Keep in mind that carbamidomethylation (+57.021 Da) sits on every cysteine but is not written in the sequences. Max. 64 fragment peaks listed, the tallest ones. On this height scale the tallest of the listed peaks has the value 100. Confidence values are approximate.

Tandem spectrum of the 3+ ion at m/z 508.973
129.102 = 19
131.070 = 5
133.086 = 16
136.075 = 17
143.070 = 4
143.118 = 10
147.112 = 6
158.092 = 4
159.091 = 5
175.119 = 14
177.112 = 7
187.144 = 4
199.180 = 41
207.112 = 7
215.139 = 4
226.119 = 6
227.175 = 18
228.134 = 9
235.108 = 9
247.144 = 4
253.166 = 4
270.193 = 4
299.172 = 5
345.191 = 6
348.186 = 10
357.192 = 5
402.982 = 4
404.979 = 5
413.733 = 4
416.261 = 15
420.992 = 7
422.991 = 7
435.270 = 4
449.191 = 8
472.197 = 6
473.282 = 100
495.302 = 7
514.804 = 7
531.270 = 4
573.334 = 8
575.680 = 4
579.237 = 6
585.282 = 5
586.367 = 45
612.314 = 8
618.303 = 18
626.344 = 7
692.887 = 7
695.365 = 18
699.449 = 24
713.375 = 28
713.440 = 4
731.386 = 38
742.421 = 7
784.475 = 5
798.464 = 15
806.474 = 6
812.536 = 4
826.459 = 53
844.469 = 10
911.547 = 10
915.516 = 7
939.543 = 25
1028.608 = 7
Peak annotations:
158.092	y1-NH3
175.119	y1
199.180	int IL-CO
226.119	int PQ
227.175	int IL
228.134	int LGG
253.166	b2-NH3
270.193	b2
299.172	int GGLA
348.186	b6-H2O++
357.192	b6++
413.733	b7++
416.261	y4
473.282	y5
495.302	b4
586.367	y6
626.344	b5
695.365	b6-H2O
699.449	y7
713.375	b6
798.464	a7
812.536	y8
826.459	b7
911.547	a8
939.543	b8
Peptide candidates:
* LRPQMSILLGGLAR	0.99
Matched intensity: 60%
From protein: RE23670p (Dmel\CG10914, Q8SZ15)
Protein's organism: Drosophila melanogaster
Order taken from the database: L1-R2, P3-Q4, G11-A13
Looks chimeric with: YAVGAAATILKVDQIIMAKRAGGPK, charge 5, m/z 509.30; its peaks: y1 147.112, b2 235.108, y7 713.440, y8 784.475, y9 915.516, y10 1028.608

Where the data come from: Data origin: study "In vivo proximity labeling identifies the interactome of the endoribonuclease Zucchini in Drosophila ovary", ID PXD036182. The analysed material came from Drosophila melanogaster. Proteolysis was carried out with trypsin. MS2 spectra: HCD, acquired on Orbitrap Eclipse.